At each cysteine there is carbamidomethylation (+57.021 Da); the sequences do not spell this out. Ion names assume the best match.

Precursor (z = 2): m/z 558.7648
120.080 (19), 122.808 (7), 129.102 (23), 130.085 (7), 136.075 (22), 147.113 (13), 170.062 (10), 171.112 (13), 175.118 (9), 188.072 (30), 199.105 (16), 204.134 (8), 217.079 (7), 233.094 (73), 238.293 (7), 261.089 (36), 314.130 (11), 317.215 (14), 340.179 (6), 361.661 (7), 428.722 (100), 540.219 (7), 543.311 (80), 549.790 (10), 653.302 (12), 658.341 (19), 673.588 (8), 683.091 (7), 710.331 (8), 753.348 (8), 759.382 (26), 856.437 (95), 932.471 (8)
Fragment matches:
y1-H2O	129.102
y1-NH3	130.085
y1	147.113
internal-LG	171.112
internal-PT	199.105
y2	204.134
internal-TD	217.079
a2	233.094
b2	261.089
y3	317.215
y8²⁺	428.722
y5	543.311
y6	658.341
y7	759.382
y8	856.437
Peptide call: MEPTDPELGK [99%]
Elemental formula: C47H77N11O18S | Monoisotopic mass: 1115.5169 Da | Precursor error: -1.6 ppm | Explained intensity: 73% | Source protein: E3 ubiquitin-protein ligase hecd-1 (hecd-1, V6CLA2)

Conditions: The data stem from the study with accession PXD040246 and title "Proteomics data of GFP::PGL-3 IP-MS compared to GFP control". The biological material was derived from Caenorhabditis elegans. Sample details: material: embryos; treatment: heat stress (26 °C); extract: GFP-Trap immunoprecipitation. Proteolysis: trypsin. Spectra were recorded on Orbitrap Exploris 480 using HCD fragmentation.